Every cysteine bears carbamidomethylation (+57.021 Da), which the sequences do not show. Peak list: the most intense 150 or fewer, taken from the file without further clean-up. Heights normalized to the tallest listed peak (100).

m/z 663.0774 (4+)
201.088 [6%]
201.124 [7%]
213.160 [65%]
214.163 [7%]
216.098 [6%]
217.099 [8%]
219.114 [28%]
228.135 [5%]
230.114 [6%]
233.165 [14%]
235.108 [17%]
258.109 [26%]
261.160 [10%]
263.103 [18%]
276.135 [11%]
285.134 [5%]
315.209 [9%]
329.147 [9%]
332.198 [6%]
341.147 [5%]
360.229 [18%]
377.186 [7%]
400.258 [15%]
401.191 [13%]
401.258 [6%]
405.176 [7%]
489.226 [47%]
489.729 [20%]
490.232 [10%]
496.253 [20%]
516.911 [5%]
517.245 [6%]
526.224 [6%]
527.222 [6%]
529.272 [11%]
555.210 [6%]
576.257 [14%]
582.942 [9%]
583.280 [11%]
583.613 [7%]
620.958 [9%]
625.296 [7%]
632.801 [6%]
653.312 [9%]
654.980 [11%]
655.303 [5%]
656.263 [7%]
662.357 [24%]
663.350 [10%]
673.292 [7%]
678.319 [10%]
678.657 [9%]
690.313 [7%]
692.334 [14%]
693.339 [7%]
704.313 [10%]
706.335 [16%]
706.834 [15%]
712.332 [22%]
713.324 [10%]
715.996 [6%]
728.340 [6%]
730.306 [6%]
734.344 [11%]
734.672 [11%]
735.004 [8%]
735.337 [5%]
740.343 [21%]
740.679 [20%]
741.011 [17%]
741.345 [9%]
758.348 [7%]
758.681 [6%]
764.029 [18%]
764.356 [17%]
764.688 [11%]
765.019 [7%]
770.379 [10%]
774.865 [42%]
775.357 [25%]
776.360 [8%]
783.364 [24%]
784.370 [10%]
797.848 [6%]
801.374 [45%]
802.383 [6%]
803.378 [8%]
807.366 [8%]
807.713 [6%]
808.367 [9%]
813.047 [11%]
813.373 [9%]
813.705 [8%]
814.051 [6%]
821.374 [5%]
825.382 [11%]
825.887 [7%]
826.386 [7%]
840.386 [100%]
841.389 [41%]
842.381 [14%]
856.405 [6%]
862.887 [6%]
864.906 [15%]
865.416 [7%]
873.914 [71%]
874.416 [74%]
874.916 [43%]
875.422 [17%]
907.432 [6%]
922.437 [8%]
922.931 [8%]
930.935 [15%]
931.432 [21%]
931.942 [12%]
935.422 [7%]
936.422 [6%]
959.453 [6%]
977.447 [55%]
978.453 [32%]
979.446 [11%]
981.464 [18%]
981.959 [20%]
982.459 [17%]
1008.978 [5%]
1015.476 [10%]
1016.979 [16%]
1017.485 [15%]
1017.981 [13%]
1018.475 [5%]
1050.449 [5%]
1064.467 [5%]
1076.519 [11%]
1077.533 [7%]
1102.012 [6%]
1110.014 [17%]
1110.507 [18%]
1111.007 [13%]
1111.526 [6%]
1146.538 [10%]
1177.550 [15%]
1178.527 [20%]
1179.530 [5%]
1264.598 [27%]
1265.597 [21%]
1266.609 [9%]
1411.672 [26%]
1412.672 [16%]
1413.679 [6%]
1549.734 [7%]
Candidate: VLFAGEATNPTHFSTVHGASETGYR
P(correct): 99%
Mods: none
Formula: C117H173N33O38
Calculated mass: 2648.2619 Da
Backbone bonds with an ion: 18 of 24
Measured neutral mass: 2648.280 Da
Matched peaks: y8 = 840.39, y16++ 13C = 874.42, y16++ = 873.91, b2 = 213.16, y9 = 977.45, y9++ = 489.23, y16++ 13C2 = 874.92, y14++ = 774.87, y8 13C = 841.39, y9 13C = 978.45, internal FA = 219.11, y12 = 1264.60, y13 = 1411.67, internal AGE = 258.11, y7 = 783.36, y6 = 712.33, y12 13C = 1265.60, y17++ 13C = 931.43, y21+++ = 740.34, y21+++ 13C = 740.68, y18++ 13C = 981.96, y4 = 496.25, y9++ 13C = 489.73, b3 = 360.23, y21++ 13C = 1110.51, y22+++ = 764.03, y18++ = 981.46, y16++ 13C3 = 875.42, y21+++ 13C2 = 741.01, y18++ 13C2 = 982.46, y21++ = 1110.01, internal FS = 235.11, y13 13C = 1412.67, y19++ = 1016.98, y13++ = 706.34, y16-H2O++ = 864.91, y19++ 13C = 1017.49, y17++ = 930.94, y13++ 13C = 706.83, internal LF-CO = 233.17, y21++ 13C2 = 1111.01, y19++ 13C2 = 1017.98, y23+++ = 813.05, internal FAG = 276.14, y15++ = 825.38, y10 = 1076.52, y16+++ 13C = 583.28, y19+++ = 678.32, y9++ 13C2 = 490.23, y7 13C = 784.37, internal LF = 261.16, internal AGEA = 329.15, y16+++ = 582.94, y17+++ = 620.96, y19+++ 13C = 678.66, y12 13C2 = 1266.61, y21+++ 13C3 = 741.35, internal FS-H2O = 217.10, y16+++ 13C2 = 583.61, internal FAGE = 405.18, b2 13C = 214.16, y15++ 13C = 825.89, y5 = 625.30, internal TV = 201.12, y15++ 13C2 = 826.39, internal LFA = 332.20, internal EA = 201.09, y14+++ 13C = 517.25, internal TN = 216.10, y12++ = 632.80, y13 13C2 = 1413.68, y19++ 13C3 = 1018.48, y14+++ = 516.91, internal HF = 285.13

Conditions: The sample was sourced from Galleria mellonella. The sample: material: saliva; time: larva; medium: beeswax. The peptides result from digestion with trypsin. Data acquired on Q Exactive HF.